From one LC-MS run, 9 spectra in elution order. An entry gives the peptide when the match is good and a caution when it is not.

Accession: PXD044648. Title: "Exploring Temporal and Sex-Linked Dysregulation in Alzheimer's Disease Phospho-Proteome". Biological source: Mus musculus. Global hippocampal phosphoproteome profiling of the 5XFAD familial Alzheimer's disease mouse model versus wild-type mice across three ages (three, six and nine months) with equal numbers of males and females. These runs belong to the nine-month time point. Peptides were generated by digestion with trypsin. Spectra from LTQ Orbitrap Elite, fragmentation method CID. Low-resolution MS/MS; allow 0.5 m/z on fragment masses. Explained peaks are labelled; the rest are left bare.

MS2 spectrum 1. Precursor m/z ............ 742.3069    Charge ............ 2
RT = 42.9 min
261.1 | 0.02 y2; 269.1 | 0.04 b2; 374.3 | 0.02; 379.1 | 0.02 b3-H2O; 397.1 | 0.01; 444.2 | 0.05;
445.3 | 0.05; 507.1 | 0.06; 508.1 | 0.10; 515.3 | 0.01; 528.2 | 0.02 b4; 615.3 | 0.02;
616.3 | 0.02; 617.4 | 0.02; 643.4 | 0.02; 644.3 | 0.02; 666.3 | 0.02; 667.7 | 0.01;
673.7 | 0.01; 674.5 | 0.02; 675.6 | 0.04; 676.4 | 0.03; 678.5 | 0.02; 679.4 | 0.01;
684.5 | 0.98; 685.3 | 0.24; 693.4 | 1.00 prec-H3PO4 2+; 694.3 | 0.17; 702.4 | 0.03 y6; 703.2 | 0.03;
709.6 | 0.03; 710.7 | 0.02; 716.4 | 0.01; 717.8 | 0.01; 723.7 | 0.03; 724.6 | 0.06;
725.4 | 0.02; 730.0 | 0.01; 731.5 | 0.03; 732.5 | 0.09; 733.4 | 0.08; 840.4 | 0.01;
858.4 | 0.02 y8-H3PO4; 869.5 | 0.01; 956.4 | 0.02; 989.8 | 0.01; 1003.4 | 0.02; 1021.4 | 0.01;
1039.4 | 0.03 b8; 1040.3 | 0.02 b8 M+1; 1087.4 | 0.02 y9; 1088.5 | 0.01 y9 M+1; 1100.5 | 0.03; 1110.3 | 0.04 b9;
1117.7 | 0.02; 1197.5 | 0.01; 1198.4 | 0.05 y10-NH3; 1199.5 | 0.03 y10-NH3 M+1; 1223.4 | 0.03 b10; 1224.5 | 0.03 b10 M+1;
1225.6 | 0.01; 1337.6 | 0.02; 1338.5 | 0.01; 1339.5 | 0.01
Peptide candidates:
1. HMQMSS(+79.97)QEALNK (0.95)
Formula: C56H95N18O23PS2; Error: -0.3 ppm; Intensity explained: 36%; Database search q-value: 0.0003; Protein match: Voltage-dependent R-type calcium channel subunit alpha-1E (Cacna1e, Q61290)

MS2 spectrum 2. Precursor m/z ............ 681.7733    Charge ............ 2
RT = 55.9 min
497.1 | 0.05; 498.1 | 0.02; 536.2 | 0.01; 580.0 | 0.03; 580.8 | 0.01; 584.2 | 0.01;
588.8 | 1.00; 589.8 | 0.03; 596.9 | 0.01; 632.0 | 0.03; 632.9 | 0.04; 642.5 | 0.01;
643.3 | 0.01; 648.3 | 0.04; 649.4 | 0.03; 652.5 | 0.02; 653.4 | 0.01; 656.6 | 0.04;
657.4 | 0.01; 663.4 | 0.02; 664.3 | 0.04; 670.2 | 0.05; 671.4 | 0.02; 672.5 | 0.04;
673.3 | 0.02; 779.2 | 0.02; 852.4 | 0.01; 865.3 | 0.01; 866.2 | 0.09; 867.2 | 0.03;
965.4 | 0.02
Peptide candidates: no peptide assigned

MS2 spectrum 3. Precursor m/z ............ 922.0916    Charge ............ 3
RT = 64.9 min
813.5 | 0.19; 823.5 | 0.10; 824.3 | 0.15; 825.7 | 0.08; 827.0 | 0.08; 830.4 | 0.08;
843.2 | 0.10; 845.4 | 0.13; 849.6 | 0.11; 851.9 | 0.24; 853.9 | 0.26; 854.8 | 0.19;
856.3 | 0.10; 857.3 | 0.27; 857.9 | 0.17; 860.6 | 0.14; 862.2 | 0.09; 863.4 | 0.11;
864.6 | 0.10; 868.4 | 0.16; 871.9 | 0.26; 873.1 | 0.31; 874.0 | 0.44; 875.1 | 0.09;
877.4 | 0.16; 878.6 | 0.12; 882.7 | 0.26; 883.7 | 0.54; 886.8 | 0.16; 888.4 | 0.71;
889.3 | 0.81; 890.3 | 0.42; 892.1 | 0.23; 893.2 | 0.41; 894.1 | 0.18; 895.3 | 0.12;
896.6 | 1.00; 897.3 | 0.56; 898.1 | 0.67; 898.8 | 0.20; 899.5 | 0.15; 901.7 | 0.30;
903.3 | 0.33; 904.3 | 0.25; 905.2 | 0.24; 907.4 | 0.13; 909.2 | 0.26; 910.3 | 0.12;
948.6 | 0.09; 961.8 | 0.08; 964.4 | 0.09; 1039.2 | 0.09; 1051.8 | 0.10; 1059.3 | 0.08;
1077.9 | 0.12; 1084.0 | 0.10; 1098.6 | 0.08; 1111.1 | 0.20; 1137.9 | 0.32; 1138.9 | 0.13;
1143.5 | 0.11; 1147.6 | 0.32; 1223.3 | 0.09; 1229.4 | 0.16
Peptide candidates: unidentified

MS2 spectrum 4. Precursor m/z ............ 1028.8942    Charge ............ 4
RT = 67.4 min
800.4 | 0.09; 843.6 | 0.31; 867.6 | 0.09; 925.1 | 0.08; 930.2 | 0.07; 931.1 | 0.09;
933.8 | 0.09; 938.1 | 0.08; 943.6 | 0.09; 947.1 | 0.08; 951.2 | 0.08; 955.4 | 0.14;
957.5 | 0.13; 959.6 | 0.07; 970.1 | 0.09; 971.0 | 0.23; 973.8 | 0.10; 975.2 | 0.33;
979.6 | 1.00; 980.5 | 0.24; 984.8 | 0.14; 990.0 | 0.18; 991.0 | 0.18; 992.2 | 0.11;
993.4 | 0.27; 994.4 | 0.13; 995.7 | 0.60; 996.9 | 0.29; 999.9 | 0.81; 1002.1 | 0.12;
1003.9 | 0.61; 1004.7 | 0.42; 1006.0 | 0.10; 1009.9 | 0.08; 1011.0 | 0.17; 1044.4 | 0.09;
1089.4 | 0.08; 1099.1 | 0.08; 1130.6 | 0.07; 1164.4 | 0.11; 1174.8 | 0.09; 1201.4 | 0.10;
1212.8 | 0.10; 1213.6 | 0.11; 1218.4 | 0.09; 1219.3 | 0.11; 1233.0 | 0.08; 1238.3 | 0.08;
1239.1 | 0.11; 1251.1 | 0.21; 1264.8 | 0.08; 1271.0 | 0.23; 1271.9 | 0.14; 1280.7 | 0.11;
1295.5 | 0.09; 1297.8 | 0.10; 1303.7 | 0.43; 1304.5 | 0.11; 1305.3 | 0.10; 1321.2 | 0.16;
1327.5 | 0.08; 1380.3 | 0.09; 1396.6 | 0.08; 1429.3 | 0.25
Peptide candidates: none found

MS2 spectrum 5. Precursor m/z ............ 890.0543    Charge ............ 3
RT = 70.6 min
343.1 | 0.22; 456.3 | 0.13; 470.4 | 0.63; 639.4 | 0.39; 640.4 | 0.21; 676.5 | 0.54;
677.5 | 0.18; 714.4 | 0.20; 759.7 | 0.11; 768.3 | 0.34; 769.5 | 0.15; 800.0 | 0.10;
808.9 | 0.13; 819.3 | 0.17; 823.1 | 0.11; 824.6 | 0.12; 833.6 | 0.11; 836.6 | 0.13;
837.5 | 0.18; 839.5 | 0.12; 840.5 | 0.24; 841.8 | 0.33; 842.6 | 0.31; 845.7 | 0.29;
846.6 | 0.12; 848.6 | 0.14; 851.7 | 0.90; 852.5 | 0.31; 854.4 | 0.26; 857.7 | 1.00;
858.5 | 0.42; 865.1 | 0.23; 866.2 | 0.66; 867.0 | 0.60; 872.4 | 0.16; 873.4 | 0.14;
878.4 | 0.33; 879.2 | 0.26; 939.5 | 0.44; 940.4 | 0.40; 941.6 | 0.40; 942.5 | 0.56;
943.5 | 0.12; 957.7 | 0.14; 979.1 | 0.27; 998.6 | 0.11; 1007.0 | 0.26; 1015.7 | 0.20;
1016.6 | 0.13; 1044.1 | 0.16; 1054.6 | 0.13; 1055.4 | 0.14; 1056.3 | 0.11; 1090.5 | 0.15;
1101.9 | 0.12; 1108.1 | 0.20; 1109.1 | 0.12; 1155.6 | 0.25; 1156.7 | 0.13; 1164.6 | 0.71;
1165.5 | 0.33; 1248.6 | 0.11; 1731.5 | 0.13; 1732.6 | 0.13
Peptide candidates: unidentified

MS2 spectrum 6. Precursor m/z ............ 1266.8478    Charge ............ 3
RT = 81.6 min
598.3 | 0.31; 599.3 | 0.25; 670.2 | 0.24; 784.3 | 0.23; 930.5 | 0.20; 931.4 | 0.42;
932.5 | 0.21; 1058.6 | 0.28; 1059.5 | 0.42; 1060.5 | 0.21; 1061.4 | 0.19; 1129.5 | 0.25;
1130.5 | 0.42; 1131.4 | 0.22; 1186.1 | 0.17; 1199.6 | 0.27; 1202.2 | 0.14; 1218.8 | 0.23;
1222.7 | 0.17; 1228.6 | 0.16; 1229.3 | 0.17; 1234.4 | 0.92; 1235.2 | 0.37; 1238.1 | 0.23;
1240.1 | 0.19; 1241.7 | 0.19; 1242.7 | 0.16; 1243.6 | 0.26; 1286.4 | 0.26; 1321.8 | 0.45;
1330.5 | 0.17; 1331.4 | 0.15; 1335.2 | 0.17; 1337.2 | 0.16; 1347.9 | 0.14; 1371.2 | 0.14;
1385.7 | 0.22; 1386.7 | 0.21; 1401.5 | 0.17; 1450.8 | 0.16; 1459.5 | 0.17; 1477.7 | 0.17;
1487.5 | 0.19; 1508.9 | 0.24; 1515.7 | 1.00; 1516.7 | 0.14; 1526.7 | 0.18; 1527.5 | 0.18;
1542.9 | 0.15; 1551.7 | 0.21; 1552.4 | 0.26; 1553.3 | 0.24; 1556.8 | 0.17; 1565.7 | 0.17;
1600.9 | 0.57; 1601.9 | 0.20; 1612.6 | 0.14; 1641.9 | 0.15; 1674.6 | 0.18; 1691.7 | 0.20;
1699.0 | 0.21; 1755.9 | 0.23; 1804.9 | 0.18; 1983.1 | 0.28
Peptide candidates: no peptide assigned

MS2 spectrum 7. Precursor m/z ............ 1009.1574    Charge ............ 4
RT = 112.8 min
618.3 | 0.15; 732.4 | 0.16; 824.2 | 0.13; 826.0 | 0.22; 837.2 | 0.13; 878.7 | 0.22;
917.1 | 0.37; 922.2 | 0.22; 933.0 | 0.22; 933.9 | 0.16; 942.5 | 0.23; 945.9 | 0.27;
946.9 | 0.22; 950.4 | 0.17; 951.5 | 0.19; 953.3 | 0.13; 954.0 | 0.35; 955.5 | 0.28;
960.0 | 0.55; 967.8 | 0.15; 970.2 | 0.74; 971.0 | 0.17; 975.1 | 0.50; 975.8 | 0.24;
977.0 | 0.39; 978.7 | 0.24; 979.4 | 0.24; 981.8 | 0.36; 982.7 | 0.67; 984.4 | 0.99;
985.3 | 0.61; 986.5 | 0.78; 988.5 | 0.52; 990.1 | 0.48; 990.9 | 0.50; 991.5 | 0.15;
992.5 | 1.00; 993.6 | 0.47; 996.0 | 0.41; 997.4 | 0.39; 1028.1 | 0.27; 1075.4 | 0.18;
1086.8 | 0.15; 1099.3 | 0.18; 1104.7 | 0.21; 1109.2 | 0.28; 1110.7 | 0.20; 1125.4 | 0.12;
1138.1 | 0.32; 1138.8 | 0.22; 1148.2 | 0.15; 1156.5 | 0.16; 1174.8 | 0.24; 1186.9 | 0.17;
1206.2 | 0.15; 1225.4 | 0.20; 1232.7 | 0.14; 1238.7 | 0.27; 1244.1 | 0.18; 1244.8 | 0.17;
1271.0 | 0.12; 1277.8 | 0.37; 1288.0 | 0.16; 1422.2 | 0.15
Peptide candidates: no peptide assigned

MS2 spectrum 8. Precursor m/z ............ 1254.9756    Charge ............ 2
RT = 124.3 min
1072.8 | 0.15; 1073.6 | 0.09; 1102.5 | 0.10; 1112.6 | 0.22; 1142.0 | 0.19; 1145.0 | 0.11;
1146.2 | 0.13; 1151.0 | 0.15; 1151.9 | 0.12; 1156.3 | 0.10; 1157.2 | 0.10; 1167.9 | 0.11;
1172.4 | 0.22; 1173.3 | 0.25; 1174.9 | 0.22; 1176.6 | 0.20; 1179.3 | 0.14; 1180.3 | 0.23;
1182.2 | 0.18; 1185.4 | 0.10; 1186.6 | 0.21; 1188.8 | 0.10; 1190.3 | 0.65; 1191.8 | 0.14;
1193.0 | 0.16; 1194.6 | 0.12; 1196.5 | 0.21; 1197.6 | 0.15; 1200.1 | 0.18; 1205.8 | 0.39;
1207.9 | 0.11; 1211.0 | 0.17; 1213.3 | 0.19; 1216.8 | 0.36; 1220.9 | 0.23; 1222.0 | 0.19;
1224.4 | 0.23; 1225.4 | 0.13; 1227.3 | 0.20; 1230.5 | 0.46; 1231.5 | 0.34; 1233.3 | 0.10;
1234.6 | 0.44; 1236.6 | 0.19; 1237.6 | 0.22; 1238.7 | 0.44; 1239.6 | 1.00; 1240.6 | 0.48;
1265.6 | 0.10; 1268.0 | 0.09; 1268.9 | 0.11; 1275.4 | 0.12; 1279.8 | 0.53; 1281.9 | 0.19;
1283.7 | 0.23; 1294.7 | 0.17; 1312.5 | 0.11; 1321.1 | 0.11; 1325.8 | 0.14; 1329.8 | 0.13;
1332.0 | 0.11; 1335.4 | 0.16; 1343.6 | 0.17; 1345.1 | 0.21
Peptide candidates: not identified

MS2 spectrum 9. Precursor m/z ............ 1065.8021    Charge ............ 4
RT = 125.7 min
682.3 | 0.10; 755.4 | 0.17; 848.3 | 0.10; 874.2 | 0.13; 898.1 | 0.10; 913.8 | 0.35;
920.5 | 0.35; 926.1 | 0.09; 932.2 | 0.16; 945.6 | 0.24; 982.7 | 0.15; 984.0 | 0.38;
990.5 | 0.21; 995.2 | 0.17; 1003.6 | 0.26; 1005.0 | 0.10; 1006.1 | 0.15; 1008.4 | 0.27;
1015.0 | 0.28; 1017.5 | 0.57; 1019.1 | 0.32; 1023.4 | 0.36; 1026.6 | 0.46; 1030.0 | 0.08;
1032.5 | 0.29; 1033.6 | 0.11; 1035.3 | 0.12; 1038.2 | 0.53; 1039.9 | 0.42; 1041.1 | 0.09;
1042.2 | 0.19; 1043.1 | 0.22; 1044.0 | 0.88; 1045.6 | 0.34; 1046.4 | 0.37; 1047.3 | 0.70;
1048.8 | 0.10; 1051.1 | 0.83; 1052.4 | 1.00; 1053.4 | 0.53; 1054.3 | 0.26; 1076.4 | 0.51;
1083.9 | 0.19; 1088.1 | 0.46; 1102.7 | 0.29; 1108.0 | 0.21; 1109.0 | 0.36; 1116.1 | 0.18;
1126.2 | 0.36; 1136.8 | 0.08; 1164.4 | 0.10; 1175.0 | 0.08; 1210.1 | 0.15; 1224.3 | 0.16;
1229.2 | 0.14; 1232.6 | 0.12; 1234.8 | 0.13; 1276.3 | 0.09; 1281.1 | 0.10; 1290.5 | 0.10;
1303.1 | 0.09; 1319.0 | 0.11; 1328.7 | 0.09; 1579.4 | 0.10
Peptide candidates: unidentified